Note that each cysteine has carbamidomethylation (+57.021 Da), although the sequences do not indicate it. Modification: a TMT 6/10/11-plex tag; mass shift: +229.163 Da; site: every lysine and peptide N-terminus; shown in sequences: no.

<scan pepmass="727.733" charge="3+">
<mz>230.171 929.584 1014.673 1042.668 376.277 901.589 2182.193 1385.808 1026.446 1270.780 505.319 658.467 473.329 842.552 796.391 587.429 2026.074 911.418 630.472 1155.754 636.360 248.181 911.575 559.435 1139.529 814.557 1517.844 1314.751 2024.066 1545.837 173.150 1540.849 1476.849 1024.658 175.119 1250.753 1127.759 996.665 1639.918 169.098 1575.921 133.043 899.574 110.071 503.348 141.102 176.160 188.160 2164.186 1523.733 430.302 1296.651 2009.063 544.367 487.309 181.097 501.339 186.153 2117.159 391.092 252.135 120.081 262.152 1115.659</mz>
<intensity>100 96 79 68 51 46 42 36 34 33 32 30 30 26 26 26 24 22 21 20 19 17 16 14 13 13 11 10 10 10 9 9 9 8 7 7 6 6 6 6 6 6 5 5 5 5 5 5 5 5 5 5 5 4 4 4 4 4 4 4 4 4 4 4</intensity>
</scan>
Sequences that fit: {"KAPSSLIDDCMEK": 0.99}
PTMs: only the fixed ones | Elemental formula: C85[13C]12H164N19[15N]3O29S2 | Calculated mass: 2180.1790 Da | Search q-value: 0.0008 | Protein: TBC1 domain family member 4 (TBC1D4, O60343)
Matched peaks: 376.277 y1; 505.319 y2; 636.360 y3; 796.391 y4; 911.418 y5; 1026.446 y6; 1139.529 y7; 1523.733 y11; 587.429 b1; 658.467 b2; 842.552 b4; 929.584 b5; 1042.668 b6; 1155.754 b7; 1270.780 b8; 1385.808 b9; 1545.837 b10; 487.309 y2-H2O; 911.575 b5-H2O; 1024.658 b6-H2O; 559.435 a1; 630.472 a2; 814.557 a4; 901.589 a5; 1014.673 a6; 1127.759 a7; 1517.844 a10; 141.102 int(AP-CO); 169.098 int(AP); 391.092 int(DDC); 133.043 immonium C(cam); 230.171 tag ion

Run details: Taxon: Homo sapiens. The sample: strain: iPSC line with NKX2-1 GFP and SFTPC tdTomato reporters; material: iPSC-derived alveolar epithelial type 2 cells; genotype: doxycycline-inducible KRAS G12D in AAVS1; extract: whole proteome; tmt mix: doxycycline vs vehicle. For digestion, trypsin was used. Spectra were acquired on Q Exactive HF-X. Processing: isotope clusters collapsed and converted to charge 1; other peaks left as measured.